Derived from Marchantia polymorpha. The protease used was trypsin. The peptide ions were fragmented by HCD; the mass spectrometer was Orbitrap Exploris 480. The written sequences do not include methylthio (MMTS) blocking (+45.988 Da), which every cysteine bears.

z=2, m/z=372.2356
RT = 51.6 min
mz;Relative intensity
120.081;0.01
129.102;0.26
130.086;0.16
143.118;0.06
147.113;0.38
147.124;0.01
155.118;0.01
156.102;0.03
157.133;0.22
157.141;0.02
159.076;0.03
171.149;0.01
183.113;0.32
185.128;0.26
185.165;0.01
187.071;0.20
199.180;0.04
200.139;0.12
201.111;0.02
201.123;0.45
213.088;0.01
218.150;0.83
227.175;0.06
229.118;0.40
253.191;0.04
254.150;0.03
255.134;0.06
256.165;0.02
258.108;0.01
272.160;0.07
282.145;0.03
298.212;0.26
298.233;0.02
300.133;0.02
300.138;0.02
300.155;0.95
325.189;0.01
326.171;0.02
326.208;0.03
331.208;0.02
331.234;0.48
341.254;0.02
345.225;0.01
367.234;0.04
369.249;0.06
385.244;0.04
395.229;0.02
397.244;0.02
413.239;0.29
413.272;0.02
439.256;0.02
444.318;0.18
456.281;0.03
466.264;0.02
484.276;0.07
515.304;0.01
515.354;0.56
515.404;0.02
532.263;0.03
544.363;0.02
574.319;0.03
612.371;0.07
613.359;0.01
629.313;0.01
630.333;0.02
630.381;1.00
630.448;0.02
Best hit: LDALLAK (confidence 0.80); IDAILAK (confidence 0.15)
The sequence fits with Ile and with Leu.
Measured neutral mass: 742.457 Da
Ions assigned for the first candidate: y_1-18 = 129.10, y_1-17 = 130.09, y_1 = 147.11, int AL-28 = 157.13, int DA-28 = 159.08, int AL = 185.13, int DA = 187.07, int LL-28 = 199.18, y_2-18 = 200.14, a_2 = 201.12, y_2 = 218.15, int LL = 227.18, b_2 = 229.12, a_3 = 272.16, b_3-18 = 282.15, int ALL = 298.21, b_3 = 300.16, y_3 = 331.23, int ALLA = 369.25, a_4 = 385.24, b_4-18 = 395.23, b_4 = 413.24, y_4 = 444.32, y_5 = 515.35, y_6-18 = 612.37, y_6-17 = 613.36, y_6 = 630.38